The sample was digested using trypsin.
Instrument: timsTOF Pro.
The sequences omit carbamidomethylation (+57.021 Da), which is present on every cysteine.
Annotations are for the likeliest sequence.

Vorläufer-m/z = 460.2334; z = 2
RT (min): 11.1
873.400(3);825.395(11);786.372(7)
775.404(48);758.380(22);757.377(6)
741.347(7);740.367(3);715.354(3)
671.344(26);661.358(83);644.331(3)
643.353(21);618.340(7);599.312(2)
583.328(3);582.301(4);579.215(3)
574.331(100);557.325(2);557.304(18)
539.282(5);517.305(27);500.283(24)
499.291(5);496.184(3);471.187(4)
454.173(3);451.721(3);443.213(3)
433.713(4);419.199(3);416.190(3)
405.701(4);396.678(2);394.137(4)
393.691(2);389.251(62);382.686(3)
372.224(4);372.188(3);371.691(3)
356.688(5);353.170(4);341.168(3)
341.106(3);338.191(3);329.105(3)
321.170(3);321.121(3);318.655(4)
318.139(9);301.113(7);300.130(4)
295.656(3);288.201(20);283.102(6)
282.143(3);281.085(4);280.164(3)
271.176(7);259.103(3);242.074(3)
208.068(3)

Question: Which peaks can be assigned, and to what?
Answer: 242.074 (b3-NH3), 259.103 (b3), 271.176 (y2-NH3), 288.201 (y2), 329.105 (b4-NH3), 372.224 (y3-NH3), 389.251 (y3), 451.721 (precursor-NH3++), 499.291 (y4-H2O), 500.283 (y4-NH3), 517.305 (y4), 557.304 (y5-NH3), 574.331 (y5), 643.353 (y6-H2O), 644.331 (y6-NH3), 661.358 (y6), 758.380 (y7-NH3), 775.404 (y7)

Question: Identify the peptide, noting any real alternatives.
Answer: GSNSGQTLR - firm

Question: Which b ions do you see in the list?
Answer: b3.

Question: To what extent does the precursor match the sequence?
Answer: Against the calculated m/z of 460.2332, the error is +0.4 ppm.